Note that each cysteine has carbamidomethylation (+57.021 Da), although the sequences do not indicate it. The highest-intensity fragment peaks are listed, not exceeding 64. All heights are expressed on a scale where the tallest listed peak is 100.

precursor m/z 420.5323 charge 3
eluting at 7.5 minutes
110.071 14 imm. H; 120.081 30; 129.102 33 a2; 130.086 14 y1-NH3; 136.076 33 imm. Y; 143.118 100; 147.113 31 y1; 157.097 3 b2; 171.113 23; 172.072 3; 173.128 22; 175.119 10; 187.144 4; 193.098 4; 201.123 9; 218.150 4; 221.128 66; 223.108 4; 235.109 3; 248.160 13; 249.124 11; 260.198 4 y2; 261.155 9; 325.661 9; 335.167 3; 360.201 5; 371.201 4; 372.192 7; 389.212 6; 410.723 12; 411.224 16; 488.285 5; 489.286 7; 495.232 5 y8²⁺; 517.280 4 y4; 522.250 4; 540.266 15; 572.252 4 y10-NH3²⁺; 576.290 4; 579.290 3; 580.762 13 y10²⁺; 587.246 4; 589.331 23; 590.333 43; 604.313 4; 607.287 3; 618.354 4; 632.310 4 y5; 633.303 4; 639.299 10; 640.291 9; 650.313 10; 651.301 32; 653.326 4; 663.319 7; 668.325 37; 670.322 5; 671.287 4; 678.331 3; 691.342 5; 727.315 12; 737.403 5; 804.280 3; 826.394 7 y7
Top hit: VGNYGHDCPLK
Confidence: very high
Formula: C54H82N16O17S; Calculated monoisotopic mass: 1258.5765 Da; Precursor mass error: -1.1 ppm; Matched intensity: 21%; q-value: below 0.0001; Order not shown by the fragments: G5-H6, C8-P9

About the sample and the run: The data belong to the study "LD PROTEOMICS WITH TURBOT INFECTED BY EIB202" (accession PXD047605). Sample organism: Scophthalmus maximus. The sample was digested using trypsin. These are HCD spectra acquired on Q Exactive HF.